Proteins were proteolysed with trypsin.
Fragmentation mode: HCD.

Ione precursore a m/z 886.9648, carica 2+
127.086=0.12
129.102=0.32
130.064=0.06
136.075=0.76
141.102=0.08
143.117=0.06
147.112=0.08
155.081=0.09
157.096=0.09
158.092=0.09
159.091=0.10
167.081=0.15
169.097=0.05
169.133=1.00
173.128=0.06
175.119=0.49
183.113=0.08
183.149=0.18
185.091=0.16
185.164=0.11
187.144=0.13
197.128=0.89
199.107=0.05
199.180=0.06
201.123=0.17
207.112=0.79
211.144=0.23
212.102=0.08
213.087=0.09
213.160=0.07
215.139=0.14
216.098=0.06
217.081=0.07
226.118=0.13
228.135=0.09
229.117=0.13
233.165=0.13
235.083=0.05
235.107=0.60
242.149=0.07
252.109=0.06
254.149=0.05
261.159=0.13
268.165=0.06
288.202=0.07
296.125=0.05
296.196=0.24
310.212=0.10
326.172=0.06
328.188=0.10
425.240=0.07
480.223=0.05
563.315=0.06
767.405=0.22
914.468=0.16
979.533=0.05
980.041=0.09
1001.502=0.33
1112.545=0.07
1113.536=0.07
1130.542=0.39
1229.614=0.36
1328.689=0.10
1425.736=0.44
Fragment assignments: 175.119 = y1 +R, 288.202 = y2 +L, 563.315 = y5 +SST, 767.405 = y7 +GF, 914.468 = y8 +F, 1001.502 = y9 +S, 1130.542 = y10 +E, 1229.614 = y11 +V, 1328.689 = y12 +V, 1425.736 = y13 +P, 235.107 = b2 +AY, 158.092 = y1-NH3, 1112.545 = y10-H2O, 1113.536 = y10-NH3, 207.112 = a2, 169.133 = internal-PV-CO, 183.149 = internal-LP-CO, 187.144 = internal-TL-CO, 197.128 = internal-PV, 201.123 = internal-VE-CO, 211.144 = internal-LP, 215.139 = internal-TL, 217.081 = internal-ES, 229.117 = internal-VE, 296.196 = internal-PVV, 310.212 = internal-LPV, 328.188 = internal-VVE, 425.240 = internal-PVVE, 136.075 = immonium Y
Match: AYLPVVESFGFSSTLR
How sure: secure, 99%
Formula: C83H125N19O24; Mass error: +0.3 ppm; Bonds covered: 11 of 15; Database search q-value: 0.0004; Residues the ladder does not order: A1-Y2, G10-F11, S12-T14